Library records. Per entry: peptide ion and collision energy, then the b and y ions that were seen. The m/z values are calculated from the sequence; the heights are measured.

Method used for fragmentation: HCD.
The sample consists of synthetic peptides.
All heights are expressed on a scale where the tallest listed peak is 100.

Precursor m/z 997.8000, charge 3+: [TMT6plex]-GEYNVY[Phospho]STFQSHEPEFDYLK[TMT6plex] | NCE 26
376.276 | 12 y1
489.360 | 4 y2
570.811 | 3 y7++
652.423 | 14 y3
703.861 | 10 y9++
747.377 | 12 y10++
767.450 | 4 y4
792.409 | 3 b5
811.407 | 6 y11++
861.872 | 15 b12++
884.941 | 3 y12++
914.518 | 6 y5
926.393 | 100 b13++
1039.441 | 5 b15++
1112.975 | 4 b16++
1140.614 | 61 y7
1170.488 | 11 b17++
1269.656 | 11 y8
1308.562 | 4 b19++
1370.587 | 3 b9
1498.645 | 5 b10

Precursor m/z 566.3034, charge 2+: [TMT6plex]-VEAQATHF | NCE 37
166.086 | 2 y1
303.145 | 60 y2
329.239 | 18 b1
404.193 | 8 y3
458.281 | 41 b2
483.764 | 7 b7++
529.318 | 50 b3
657.377 | 100 b4
728.414 | 89 b5
829.462 | 59 b6

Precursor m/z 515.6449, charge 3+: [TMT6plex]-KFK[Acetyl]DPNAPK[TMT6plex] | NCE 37
237.168 | 15 y2++
272.686 | 1 y3++
338.223 | 6 b3++
376.276 | 32 y1
378.234 | 7 y5++
395.737 | 3 b4++
444.263 | 1 b5++
473.328 | 100 y2
501.285 | 3 b6++
505.334 | 21 b2
536.803 | 8 b7++
544.366 | 22 y3
658.409 | 9 y4
675.439 | 12 b3
755.461 | 12 y5
790.466 | 52 b4
870.488 | 1 y6

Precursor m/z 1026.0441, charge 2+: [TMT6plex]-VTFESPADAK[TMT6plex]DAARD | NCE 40
329.239 | 74 b1
361.183 | 5 y3
430.286 | 49 b2
432.220 | 100 y4
488.275 | 5 y7++
547.247 | 9 y5
577.355 | 21 b3
673.349 | 4 y11++
706.397 | 43 b4
793.429 | 18 b5
810.438 | 7 b11++
959.525 | 6 b14++
975.542 | 77 y7
1076.546 | 15 b8
1258.659 | 13 y10
1345.691 | 15 y11
1722.850 | 6 y14